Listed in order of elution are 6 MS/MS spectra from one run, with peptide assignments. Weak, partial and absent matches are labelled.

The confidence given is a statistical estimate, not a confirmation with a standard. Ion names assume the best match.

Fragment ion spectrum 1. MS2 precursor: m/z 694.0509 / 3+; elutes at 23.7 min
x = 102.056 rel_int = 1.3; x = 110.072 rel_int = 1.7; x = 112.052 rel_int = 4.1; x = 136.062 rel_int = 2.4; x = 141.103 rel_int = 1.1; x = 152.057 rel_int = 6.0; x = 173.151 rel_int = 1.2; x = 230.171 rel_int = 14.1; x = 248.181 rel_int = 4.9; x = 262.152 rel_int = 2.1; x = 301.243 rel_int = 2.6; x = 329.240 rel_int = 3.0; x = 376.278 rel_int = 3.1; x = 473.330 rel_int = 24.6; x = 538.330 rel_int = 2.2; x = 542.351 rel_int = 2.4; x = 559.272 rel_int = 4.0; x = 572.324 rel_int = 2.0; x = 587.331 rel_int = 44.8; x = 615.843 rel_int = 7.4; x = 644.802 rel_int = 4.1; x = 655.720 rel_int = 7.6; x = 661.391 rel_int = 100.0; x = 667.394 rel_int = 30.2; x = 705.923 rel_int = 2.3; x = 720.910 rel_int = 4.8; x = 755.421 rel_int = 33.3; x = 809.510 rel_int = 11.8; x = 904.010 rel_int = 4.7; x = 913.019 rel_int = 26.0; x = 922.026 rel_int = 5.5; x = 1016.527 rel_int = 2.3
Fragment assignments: 376.278 is y1, 473.330 is y2, 329.240 is b1, 572.324 is b3, 587.331 is b6²⁺, 615.843 is b7²⁺, 720.910 is b9²⁺, 542.351 is y3-H3PO4, 809.510 is y6-H3PO4, 705.923 is y9-H3PO4²⁺, 755.421 is b10-H3PO4²⁺, 301.243 is a1, 661.391 is precursor-H3PO4³⁺, 102.056 is immonium E, 230.171 is cleaved tag
Peptide: [TMT6plex]-VNEEK[TMT6plex]DGPIS[Phospho]PK[TMT6plex]
Assignment confidence: 99%
Alternative assignments: n/a
Calculated mass: 2079.1222 Da | Backbone bonds with an ion: 7 of 11 | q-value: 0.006

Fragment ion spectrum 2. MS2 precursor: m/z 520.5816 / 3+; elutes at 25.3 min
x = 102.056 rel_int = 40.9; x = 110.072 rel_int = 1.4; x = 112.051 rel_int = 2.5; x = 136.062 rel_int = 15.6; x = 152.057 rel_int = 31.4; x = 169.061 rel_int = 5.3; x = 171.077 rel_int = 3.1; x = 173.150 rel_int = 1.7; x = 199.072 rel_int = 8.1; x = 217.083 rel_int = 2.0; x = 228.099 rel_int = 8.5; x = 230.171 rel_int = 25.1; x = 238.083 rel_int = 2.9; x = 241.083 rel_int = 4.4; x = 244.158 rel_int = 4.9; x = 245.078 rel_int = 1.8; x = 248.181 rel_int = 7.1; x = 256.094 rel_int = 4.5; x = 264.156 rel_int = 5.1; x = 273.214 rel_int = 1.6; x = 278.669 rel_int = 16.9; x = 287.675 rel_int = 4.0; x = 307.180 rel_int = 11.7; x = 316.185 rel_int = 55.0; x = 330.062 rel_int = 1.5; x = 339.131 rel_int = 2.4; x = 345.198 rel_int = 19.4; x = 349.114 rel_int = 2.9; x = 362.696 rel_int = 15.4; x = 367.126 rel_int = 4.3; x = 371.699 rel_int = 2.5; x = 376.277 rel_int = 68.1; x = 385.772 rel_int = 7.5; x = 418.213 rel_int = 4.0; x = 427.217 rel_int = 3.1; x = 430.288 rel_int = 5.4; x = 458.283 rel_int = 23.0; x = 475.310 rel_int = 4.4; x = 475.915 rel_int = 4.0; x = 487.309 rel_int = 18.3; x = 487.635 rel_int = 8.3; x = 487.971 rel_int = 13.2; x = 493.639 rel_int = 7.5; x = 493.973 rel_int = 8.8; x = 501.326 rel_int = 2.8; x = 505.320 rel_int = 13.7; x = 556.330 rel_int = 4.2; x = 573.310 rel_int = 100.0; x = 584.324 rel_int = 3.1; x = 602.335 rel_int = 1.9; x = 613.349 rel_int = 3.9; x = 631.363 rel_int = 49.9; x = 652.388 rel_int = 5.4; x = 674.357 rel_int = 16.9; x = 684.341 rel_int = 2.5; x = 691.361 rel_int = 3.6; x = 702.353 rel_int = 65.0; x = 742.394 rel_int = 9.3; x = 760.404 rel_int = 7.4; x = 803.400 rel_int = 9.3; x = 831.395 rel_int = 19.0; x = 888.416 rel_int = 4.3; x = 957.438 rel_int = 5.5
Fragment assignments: 376.277 is y1, 505.320 is y2, 345.198 is b1, 458.283 is b2, 573.310 is b3, 702.353 is b4, 831.395 is b5, 888.416 is b6, 487.309 is y2-H2O, 244.158 is y2-H2O²⁺, 287.675 is y3-H3PO4²⁺, 631.363 is y4-H3PO4, 316.185 is y4-H3PO4²⁺, 760.404 is y5-H3PO4, 684.341 is b4-H2O, 957.438 is b7-H3PO4, 430.288 is a2, 674.357 is a4, 803.400 is a5, 217.083 is internal DE-CO, 245.078 is internal DE, 102.056 is immonium E, 230.171 is cleaved tag
Peptide: [TMT6plex]-DLDEEGS[Phospho]EK[TMT6plex]
Assignment confidence: 99%
Alternative assignments: n/a
Calculated mass: 1558.7169 Da | Backbone bonds with an ion: 8 of 8 | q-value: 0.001

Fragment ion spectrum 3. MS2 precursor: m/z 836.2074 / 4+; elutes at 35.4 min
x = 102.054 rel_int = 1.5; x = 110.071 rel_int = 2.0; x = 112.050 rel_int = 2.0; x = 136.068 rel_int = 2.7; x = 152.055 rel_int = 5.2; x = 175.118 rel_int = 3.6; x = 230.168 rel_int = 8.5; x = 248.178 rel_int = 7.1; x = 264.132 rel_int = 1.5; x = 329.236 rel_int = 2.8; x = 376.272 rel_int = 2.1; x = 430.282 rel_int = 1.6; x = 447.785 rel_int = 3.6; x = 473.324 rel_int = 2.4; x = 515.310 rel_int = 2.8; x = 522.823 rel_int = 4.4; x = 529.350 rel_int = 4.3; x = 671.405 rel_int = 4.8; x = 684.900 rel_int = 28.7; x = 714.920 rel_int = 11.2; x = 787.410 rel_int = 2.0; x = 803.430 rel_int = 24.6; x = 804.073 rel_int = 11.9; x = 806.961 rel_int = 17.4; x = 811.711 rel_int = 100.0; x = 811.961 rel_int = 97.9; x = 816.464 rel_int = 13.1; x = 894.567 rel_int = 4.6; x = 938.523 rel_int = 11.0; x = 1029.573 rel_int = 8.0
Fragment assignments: 175.118 is y1, 515.310 is y7²⁺, 684.900 is y10²⁺, 329.236 is b1, 522.823 is b6²⁺, 671.405 is b9²⁺, 714.920 is b10²⁺, 806.961 is b12²⁺, 816.464 is y13-H3PO4²⁺, 938.523 is b15-H3PO4²⁺, 811.711 is precursor-H3PO4⁴⁺, 102.054 is immonium E, 230.168 is cleaved tag, 811.961 is precursor-H3PO4⁴⁺ iso1
Peptide: [TMT6plex]-VSPSK[TMT6plex]SPSLSPSPPS[Phospho]PLEK[TMT6plex]TPLGER
Assignment confidence: 90%
Alternative assignments: n/a
Calculated mass: 3340.8252 Da | Backbone bonds with an ion: 8 of 24 | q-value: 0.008

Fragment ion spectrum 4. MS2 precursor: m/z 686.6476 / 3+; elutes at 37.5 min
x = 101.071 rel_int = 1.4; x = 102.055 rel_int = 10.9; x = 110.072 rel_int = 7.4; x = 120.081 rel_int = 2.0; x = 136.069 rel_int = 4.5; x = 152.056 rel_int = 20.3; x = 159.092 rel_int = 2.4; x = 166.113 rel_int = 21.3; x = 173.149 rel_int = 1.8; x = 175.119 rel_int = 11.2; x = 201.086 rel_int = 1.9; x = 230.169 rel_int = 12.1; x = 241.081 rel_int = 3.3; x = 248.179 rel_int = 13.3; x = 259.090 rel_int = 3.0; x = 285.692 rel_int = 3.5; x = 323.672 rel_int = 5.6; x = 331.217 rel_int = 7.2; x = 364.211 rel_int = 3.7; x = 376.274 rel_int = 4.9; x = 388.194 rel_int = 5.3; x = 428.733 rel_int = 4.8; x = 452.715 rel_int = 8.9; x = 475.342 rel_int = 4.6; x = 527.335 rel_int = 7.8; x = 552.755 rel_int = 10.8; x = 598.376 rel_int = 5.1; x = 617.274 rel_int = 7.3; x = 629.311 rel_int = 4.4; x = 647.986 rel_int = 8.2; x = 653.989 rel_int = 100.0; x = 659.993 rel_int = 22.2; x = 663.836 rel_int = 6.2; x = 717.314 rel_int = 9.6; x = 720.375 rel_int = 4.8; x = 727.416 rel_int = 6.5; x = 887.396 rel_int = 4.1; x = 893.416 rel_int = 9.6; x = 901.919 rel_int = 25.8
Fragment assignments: 175.119 is y1, 331.217 is y2, 166.113 is y2²⁺, 323.672 is y4²⁺, 388.194 is y5²⁺, 452.715 is y6²⁺, 552.755 is y8²⁺, 617.274 is y9²⁺, 717.314 is y11²⁺, 629.311 is y4-NH3, 887.396 is y6-NH3, 527.335 is b3-H3PO4, 598.376 is b4-H3PO4, 727.416 is b5-H3PO4, 893.416 is b13-H3PO4²⁺, 653.989 is precursor-H3PO4³⁺, 201.086 is internal AE, 241.081 is internal EE-H2O, 259.090 is internal EE, 102.055 is immonium E, 159.092 is immonium W, 230.169 is cleaved tag
Peptide: [TMT6plex]-T[Phospho]LTAEEAEEEWERR
Assignment confidence: 70%
Alternative assignments: [TMT6plex]-TLT[Phospho]AEEAEEEWERR (prob. 30%)

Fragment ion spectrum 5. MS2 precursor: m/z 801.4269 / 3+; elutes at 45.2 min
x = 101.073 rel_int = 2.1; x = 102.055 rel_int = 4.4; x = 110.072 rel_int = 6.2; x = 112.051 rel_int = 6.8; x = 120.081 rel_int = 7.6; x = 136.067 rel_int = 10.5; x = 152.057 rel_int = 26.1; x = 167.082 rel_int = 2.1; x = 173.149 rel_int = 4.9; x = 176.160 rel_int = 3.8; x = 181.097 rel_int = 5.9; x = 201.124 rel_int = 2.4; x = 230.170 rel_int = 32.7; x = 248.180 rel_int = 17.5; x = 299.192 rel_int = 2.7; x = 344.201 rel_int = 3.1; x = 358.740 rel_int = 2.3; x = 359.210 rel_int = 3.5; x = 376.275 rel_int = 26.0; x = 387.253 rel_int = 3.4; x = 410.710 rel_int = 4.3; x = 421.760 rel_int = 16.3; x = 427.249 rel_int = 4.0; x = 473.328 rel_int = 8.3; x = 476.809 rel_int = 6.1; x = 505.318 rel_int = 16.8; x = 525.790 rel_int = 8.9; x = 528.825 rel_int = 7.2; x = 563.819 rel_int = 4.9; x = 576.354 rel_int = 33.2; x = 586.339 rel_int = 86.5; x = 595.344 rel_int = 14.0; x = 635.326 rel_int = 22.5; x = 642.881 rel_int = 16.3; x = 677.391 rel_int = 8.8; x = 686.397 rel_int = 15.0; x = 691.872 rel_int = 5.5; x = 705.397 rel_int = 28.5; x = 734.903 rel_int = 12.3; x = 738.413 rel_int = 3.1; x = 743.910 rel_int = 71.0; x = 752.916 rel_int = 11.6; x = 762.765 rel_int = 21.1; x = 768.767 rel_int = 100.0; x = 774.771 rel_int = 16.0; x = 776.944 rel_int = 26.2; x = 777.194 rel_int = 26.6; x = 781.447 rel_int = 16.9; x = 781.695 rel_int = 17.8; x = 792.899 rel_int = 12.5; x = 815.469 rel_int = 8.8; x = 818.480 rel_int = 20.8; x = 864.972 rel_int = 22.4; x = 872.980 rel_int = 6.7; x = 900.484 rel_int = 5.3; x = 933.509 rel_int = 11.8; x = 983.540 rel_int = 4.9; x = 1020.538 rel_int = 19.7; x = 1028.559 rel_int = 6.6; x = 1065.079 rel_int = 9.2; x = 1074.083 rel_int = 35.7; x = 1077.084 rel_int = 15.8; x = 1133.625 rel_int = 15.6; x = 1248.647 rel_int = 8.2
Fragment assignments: 376.275 is y1, 505.318 is y2, 576.354 is y3, 705.397 is y4, 818.480 is y5, 933.509 is y6, 1020.538 is y7, 1133.625 is y8, 1248.647 is y9, 359.210 is b1, 358.740 is b2²⁺, 387.253 is b3²⁺, 635.326 is b7²⁺, 691.872 is b8²⁺, 792.899 is b10²⁺, 344.201 is y4-H2O²⁺, 421.760 is b4-H3PO4²⁺, 528.825 is b6-H3PO4²⁺, 586.339 is b7-H3PO4²⁺, 642.881 is b8-H3PO4²⁺, 686.397 is b9-H3PO4²⁺, 743.910 is b10-H3PO4²⁺, 864.972 is b12-H3PO4²⁺, 900.484 is b13-H3PO4²⁺, 768.767 is precursor-H3PO4³⁺, 201.124 is internal LS, 102.055 is immonium E, 230.170 is cleaved tag
Peptide: [TMT6plex]-EK[TMT6plex]GS[Phospho]TLDLSDLEAEK[TMT6plex]
Assignment confidence: 95%
Alternative assignments: n/a
Calculated mass: 2401.2598 Da | Backbone bonds with an ion: 12 of 14 | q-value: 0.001

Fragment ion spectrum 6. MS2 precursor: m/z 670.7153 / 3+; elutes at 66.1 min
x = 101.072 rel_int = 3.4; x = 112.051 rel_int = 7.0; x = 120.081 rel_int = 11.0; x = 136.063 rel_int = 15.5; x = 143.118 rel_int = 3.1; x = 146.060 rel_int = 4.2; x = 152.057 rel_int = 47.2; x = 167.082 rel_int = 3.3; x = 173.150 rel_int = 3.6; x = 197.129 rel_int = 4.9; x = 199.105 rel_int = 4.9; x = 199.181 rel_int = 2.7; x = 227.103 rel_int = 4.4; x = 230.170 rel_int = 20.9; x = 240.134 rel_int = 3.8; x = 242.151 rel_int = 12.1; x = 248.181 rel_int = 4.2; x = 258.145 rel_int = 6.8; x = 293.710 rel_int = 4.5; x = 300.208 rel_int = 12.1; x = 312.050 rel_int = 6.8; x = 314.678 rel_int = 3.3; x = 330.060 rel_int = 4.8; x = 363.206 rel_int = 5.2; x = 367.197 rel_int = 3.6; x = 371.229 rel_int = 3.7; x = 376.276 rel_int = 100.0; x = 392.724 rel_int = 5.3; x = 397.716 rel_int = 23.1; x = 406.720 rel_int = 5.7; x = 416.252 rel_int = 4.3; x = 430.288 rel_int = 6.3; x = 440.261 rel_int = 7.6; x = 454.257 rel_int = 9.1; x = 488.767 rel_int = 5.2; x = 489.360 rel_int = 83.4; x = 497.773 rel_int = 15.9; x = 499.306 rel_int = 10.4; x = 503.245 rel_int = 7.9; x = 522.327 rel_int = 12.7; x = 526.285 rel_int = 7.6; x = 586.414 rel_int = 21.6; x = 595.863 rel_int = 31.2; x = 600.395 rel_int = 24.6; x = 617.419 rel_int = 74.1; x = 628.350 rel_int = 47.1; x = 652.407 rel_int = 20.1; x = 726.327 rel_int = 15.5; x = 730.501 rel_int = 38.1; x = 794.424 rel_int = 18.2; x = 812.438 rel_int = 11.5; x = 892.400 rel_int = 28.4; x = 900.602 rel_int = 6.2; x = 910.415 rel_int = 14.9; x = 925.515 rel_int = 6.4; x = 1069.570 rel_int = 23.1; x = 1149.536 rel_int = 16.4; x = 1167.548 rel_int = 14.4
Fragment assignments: 376.276 is y1, 489.360 is y2, 617.419 is y3, 730.501 is y4, 900.602 is y6, 430.288 is b2, 726.327 is b4, 910.415 is b6, 1167.548 is b9, 600.395 is y3-NH3, 499.306 is b3-H3PO4, 628.350 is b4-H3PO4, 812.438 is b6-H3PO4, 892.400 is b6-H2O, 925.515 is b7-H3PO4, 1069.570 is b9-H3PO4, 1149.536 is b9-H2O, 227.103 is internal EP, 240.134 is internal LSG-H2O, 242.151 is internal LQ, 258.145 is internal LSG, 371.229 is internal LSGL, 101.072 is immonium Q, 230.170 is cleaved tag
Peptide: [TMT6plex]-TVS[Phospho]EPSLSGLLQIK[TMT6plex]
Assignment confidence: 98%
Alternative assignments: n/a
Calculated mass: 2009.1216 Da | Backbone bonds with an ion: 9 of 13 | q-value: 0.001

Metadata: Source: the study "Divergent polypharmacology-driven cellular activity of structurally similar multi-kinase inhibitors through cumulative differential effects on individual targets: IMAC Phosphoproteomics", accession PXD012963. Sample source (organism): Homo sapiens. The study compares two structurally related multi-kinase inhibitors, foretinib and cabozantinib, in lung cancer cells to explain their different anticancer activity. This dataset holds IMAC phosphoproteomics of H1155 cells treated with either drug or DMSO in duplicate, with all six samples combined in one TMT 6-plex pool and split into fractions. Recorded for this sample: strain: NCI-H1155; material: cells; health: lung cancer cell line; dose: 1 µM; time: 3 h; extract: IMAC phosphopeptide enrichment; tmt channels: DMSO vehicle, foretinib, cabozantinib (duplicates each). The protease used was trypsin. What were the spectra measured on? Q Exactive.